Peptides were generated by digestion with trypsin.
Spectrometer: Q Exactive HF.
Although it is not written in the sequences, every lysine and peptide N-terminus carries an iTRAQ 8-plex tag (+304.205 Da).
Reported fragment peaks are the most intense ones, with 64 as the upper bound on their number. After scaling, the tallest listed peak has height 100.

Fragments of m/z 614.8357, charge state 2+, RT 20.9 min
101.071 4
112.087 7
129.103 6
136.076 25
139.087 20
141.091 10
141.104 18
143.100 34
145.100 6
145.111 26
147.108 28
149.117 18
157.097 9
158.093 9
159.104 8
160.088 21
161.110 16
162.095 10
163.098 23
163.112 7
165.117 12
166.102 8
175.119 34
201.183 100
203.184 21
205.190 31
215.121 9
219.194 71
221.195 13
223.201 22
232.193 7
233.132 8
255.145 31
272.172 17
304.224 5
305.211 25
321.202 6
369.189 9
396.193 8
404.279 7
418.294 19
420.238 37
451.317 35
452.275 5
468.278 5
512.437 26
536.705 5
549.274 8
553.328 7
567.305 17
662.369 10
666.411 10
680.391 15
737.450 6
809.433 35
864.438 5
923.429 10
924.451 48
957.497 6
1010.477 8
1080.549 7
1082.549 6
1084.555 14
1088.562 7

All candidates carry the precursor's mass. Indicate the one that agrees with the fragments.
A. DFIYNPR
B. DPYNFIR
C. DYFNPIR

(A)
b and y ion matches: 9 for A, 3 for B and 3 for C.

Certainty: 0.99
Labelled peaks: {"112.087": "immonium R-NH3", "136.076": "immonium Y", "158.093": "y(1)-NH3", "175.119": "y(1)", "255.145": "y(2)-NH3", "272.172": "y(2)", "305.211": "tag ion", "369.189": "y(3)-NH3", "420.238": "b(1)", "549.274": "y(4)", "567.305": "b(2)", "662.369": "y(5)", "680.391": "b(3)", "809.433": "y(6)", "957.497": "b(5)"}